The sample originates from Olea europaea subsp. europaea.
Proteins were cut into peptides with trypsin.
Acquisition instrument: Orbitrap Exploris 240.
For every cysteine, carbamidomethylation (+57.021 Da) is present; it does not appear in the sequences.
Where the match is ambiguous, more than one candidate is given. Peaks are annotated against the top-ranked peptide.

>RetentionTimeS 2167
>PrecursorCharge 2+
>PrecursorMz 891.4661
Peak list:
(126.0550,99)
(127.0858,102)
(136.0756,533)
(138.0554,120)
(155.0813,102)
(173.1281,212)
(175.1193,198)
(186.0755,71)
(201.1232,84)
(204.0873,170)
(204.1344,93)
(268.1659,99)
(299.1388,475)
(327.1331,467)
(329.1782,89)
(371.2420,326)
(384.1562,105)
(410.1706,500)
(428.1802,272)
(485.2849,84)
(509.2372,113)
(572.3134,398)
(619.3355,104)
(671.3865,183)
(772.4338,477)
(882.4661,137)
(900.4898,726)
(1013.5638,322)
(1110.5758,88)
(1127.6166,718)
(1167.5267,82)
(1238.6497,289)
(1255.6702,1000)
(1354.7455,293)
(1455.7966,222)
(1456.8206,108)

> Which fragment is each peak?
136.08: immonium Y
173.13: internal-TV-CO
175.12: y1
201.12: internal-TV
299.14: a2
327.13: b2
371.24: y3
410.17: b3-H2O
428.18: b3
485.28: y4
509.24: b4-H2O
572.31: y5
619.34: y11-H2O²⁺
671.39: y6
772.43: y7
882.47: precursor-H2O²⁺
900.49: y8
1013.56: y9
1110.58: y10-NH3
1127.62: y10
1238.65: y11-NH3
1255.67: y11
1354.75: y12
1455.80: y13

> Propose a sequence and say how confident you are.
YYTVQNLQTVSNPVR, 99%

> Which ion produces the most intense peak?
m/z 1255.6702 is assigned as y11, that is, the last 11 residues (QNLQTVSNPVR), charge 1+.

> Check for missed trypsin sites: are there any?
No site was missed.

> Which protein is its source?
FAS1 domain-containing protein (OLEA9_A028761, A0A8S0RQB3), residues 114 to 128 (other genes whose proteins hold it: 1).

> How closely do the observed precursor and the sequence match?
The calculated value is m/z 891.4627, and the resulting error is +3.8 ppm.